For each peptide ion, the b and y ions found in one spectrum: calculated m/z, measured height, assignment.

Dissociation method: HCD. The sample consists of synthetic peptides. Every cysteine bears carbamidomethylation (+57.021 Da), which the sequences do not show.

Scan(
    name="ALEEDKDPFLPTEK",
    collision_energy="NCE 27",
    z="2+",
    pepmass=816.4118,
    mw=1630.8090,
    ms2=[(147.113, 62, "y1"), (185.128, 173, "b2"), (276.155, 83, "y2"), (314.171, 80, "b3"), (377.203, 61, "y3"), (443.214, 45, "b4"), (449.711, 9, "b8++"), (474.256, 1000, "y4"), (523.245, 6, "b9++"), (537.795, 14, "y9++"), (558.241, 89, "b5"), (579.787, 11, "b10++"), (587.340, 110, "y5"), (595.309, 32, "y10++"), (628.314, 4, "b11++"), (659.830, 96, "y11++"), (686.336, 60, "b6"), (724.351, 224, "y12++"), (734.408, 17, "y6"), (743.359, 8, "b13++"), (780.893, 85, "y13++"), (801.362, 479, "b7"), (831.461, 569, "y7"), (898.415, 14, "b8"), (946.488, 172, "y8"), (1045.484, 88, "b9"), (1074.583, 103, "y9"), (1158.568, 473, "b10"), (1189.610, 97, "y10"), (1255.620, 10, "b11"), (1318.652, 64, "y11"), (1356.668, 21, "b12"), (1447.695, 68, "y12"), (1485.711, 28, "b13")]
)

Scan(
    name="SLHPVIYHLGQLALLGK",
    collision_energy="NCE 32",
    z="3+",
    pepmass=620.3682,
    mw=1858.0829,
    ms2=[(147.113, 510, "y1"), (201.123, 187, "b2"), (204.134, 521, "y2"), (317.218, 316, "y3"), (338.182, 1000, "b3"), (430.302, 76, "y4"), (474.259, 281, "b8++"), (501.340, 81, "y5"), (525.327, 136, "y10++"), (606.859, 57, "y11++"), (614.424, 60, "y6"), (623.341, 74, "b11++"), (647.388, 57, "b6"), (663.401, 229, "y12++"), (679.883, 84, "b12++"), (715.401, 298, "b13++"), (761.461, 814, "y14++"), (799.504, 530, "y8"), (912.588, 314, "y9"), (1049.647, 163, "y10"), (1212.710, 64, "y11")]
)

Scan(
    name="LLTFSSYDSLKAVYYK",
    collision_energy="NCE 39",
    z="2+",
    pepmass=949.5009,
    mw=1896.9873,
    ms2=[(147.113, 438, "y1"), (227.175, 1000, "b2"), (310.176, 508, "y2"), (328.223, 280, "b3"), (473.239, 356, "y3"), (572.308, 140, "y4"), (643.345, 214, "y5"), (771.440, 170, "y6"), (884.524, 32, "y7"), (971.556, 76, "y8"), (1086.583, 102, "y9"), (1249.646, 45, "y10"), (1336.678, 26, "y11"), (1423.710, 59, "y12")]
)

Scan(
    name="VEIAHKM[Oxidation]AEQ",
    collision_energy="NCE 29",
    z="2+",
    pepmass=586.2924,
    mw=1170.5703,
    ms2=[(147.076, 604, "y1"), (229.118, 1000, "b2"), (276.119, 69, "y2"), (342.202, 266, "b3"), (347.156, 34, "y3"), (380.176, 134, "y6++"), (413.239, 89, "b4"), (415.695, 205, "y7++"), (448.737, 57, "b8++"), (472.237, 634, "y8++"), (494.192, 42, "y4"), (513.258, 461, "b9++"), (536.758, 273, "y9++"), (550.298, 129, "b5"), (622.286, 220, "y5"), (678.393, 87, "b6"), (759.345, 363, "y6"), (825.429, 48, "b7"), (830.383, 344, "y7"), (896.466, 105, "b8"), (943.467, 211, "y8"), (1025.508, 296, "b9"), (1072.509, 25, "y9")]
)

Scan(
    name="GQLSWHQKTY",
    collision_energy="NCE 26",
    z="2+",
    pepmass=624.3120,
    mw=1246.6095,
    ms2=[(182.081, 201, "y1"), (186.087, 1000, "b2"), (283.129, 350, "y2"), (299.171, 273, "b3"), (386.203, 139, "b4"), (411.224, 139, "y3"), (475.230, 103, "y7++"), (483.251, 97, "b8++"), (531.772, 357, "y8++"), (533.775, 894, "b9++"), (539.282, 176, "y4"), (676.341, 391, "y5"), (709.342, 183, "b6"), (837.400, 261, "b7"), (862.421, 263, "y6"), (949.453, 745, "y7"), (965.495, 471, "b8"), (1062.537, 526, "y8")]
)

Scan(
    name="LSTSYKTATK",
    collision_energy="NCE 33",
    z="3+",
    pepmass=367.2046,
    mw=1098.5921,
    ms2=[(147.113, 721, "y1"), (201.123, 147, "b2"), (248.160, 542, "y2"), (274.674, 26, "y5++"), (319.198, 372, "y3"), (356.205, 159, "y6++"), (399.721, 455, "y7++"), (420.245, 1000, "y4"), (450.245, 267, "y8++"), (493.761, 177, "y9++"), (548.340, 770, "y5"), (711.404, 544, "y6"), (798.436, 835, "y7"), (899.483, 47, "y8")]
)

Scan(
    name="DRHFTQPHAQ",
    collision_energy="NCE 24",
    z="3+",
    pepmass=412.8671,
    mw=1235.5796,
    ms2=[(147.076, 775, "y1"), (205.101, 109, "b3++"), (218.114, 237, "y2"), (226.616, 70, "y4++"), (272.135, 81, "b2"), (278.635, 138, "b4++"), (329.159, 352, "b5++"), (341.169, 82, "y6++"), (355.172, 159, "y3"), (393.188, 386, "b6++"), (409.194, 701, "b3"), (414.704, 60, "y7++"), (441.714, 88, "b7++"), (452.225, 768, "y4"), (510.244, 1000, "b8++"), (545.763, 614, "b9++"), (556.263, 164, "b4"), (580.284, 212, "y5"), (657.310, 100, "b5"), (681.331, 261, "y6"), (785.369, 208, "b6"), (828.400, 54, "y7")]
)

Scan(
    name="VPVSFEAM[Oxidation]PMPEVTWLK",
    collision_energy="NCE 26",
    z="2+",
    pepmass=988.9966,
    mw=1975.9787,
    ms2=[(147.113, 29, "y1"), (197.128, 140, "b2"), (260.197, 39, "y2"), (296.197, 103, "b3"), (383.229, 43, "b4"), (446.276, 104, "y3"), (530.297, 62, "b5"), (547.324, 138, "y4"), (646.392, 47, "y5"), (659.340, 242, "b6"), (730.377, 223, "b7"), (841.402, 28, "y14++"), (872.488, 260, "y7"), (877.412, 507, "b8"), (939.462, 331, "y16++"), (1003.528, 42, "y8"), (1100.581, 1000, "y9"), (1105.506, 173, "b10"), (1247.616, 336, "y10"), (1318.653, 277, "y11"), (1447.696, 168, "y12"), (1594.764, 107, "y13"), (1681.796, 140, "y14")]
)

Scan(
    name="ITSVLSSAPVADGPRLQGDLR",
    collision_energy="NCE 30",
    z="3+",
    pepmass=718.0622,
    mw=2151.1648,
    ms2=[(175.119, 114, "y1"), (215.139, 224, "b2"), (288.203, 555, "y2"), (302.171, 37, "b3"), (351.201, 22, "y6++"), (401.239, 161, "b4"), (403.230, 24, "y3"), (460.251, 67, "y4"), (506.288, 510, "y9++"), (514.324, 30, "b5"), (563.802, 27, "y10++"), (599.320, 61, "y11++"), (697.381, 449, "y13++"), (732.900, 191, "y14++"), (776.416, 488, "y15++"), (819.932, 1000, "y16++"), (876.474, 898, "y17++"), (926.008, 119, "y18++"), (969.524, 270, "y19++"), (1020.048, 94, "y20++")]
)